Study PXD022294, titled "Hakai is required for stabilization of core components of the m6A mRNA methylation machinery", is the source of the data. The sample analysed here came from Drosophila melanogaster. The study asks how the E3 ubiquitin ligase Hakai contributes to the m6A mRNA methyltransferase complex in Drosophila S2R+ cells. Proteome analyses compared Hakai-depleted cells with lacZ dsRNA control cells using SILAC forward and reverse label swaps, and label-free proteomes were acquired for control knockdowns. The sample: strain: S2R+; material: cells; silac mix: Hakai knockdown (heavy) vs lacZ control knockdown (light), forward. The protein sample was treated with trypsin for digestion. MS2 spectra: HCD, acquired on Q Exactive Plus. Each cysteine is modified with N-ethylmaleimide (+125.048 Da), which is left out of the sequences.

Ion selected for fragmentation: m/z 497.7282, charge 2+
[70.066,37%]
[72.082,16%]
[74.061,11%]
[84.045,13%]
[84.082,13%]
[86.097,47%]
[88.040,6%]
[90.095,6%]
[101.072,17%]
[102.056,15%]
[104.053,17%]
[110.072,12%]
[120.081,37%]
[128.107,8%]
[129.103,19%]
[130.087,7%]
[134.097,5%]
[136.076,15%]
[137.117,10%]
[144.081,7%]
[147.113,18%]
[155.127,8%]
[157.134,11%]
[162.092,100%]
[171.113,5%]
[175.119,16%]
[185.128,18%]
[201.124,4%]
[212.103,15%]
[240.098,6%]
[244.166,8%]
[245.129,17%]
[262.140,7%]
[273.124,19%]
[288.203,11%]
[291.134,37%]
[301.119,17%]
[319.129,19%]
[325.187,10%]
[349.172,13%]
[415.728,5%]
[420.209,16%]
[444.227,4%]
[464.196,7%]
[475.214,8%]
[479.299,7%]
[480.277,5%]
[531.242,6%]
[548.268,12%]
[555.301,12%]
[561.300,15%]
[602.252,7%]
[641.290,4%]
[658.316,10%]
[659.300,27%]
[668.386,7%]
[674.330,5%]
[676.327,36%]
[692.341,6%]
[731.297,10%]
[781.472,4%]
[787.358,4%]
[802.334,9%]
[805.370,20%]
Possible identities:
- [+42.0106]-FEQQASDK, probability 80%
Fragment matches:
m/z 162.09: a1
m/z 291.13: a2
m/z 120.08: imm F
m/z 676.33: y6
m/z 659.30: y6-NH3
m/z 805.37: y7
m/z 129.10: y1-H2O
m/z 319.13: b2
m/z 147.11: y1
m/z 101.07: imm Q
m/z 301.12: b2-H2O
m/z 420.21: y4
m/z 102.06: imm E
m/z 84.08: imm K-NH3
m/z 84.05: imm E-H2O
m/z 349.17: y3
m/z 548.27: y5
m/z 658.32: y6-H2O
m/z 130.09: y1-NH3
m/z 262.14: y2
m/z 531.24: y5-NH3
m/z 88.04: imm D
m/z 787.36: y7-H2O